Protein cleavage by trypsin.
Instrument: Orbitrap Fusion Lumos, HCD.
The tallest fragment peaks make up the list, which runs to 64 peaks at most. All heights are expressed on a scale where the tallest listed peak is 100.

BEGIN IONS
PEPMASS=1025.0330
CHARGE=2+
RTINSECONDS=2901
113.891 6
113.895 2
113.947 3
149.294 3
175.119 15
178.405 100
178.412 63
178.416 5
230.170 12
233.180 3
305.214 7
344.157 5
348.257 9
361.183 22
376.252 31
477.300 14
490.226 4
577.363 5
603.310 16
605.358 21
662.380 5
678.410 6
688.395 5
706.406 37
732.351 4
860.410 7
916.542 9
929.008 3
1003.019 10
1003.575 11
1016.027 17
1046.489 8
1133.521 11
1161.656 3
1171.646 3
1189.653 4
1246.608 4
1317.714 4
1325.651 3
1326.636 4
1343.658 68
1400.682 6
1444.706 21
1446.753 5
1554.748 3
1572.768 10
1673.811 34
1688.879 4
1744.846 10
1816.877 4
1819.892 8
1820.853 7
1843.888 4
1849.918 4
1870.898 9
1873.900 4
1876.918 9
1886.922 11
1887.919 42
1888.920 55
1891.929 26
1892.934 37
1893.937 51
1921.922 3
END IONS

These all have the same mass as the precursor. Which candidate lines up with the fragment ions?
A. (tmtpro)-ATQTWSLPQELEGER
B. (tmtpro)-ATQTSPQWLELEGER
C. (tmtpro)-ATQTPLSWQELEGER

It's C: (tmtpro)-ATQTPLSWQELEGER. Ion matches (b and y): 18 for A, 16 for B and 23 for C.

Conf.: near certain
Fragment assignments:
- 175.119: y1
- 305.214: tag ion
- 344.157: y3-NH3
- 348.257: a1
- 361.183: y3
- 376.252: b1
- 477.300: b2
- 490.226: y4
- 577.363: a3
- 603.310: y5
- 605.358: b3
- 678.410: a4
- 688.395: b4-H2O
- 706.406: b4
- 732.351: y6
- 860.410: y7
- 916.542: b6
- 1003.575: b7
- 1016.027: precursor-H2O++
- 1046.489: y8
- 1133.521: y9
- 1161.656: a8
- 1171.646: b8-H2O
- 1189.653: b8
- 1246.608: y10
- 1317.714: b9
- 1325.651: y11-H2O
- 1326.636: y11-NH3
- 1343.658: y11
- 1444.706: y12
- 1446.753: b10
- 1554.748: y13-H2O
- 1572.768: y13
- 1673.811: y14
- 1688.879: b12